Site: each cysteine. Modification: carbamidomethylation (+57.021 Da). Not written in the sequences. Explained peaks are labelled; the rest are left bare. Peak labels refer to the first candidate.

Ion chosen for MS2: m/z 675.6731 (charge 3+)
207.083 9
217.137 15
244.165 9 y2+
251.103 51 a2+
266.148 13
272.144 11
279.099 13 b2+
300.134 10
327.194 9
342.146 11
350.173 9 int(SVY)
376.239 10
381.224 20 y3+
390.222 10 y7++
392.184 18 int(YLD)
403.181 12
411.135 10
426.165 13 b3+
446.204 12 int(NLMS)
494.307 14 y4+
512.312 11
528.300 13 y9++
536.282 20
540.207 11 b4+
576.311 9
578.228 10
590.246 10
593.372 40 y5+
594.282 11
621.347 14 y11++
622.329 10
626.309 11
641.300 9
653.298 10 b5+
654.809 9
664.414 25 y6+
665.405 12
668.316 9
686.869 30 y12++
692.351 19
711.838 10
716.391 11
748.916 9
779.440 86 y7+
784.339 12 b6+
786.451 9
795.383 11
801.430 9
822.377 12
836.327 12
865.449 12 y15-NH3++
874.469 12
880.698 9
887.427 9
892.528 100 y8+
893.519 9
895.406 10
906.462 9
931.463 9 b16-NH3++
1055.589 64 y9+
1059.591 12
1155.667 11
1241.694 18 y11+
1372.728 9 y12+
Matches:
1. DYFNLMSVYLDAVLHPK | 99%
Modified residues: none
Calculated monoisotopic mass: 2024.0077 Da
Precursor mass error: -5.1 ppm
Share of listed intensity explained: 60%
Cleavages seen: 13 of 16
Observed mass: 2023.997 Da
Residues whose order the peaks leave open: D1-Y2, S7-V8, P16-K17

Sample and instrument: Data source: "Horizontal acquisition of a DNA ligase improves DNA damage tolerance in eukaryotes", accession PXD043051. This one is from Adineta vaga. Recorded for this sample: material: whole animal soluble protein extract. The peptides result from digestion with trypsin. Spectrometer: timsTOF Pro.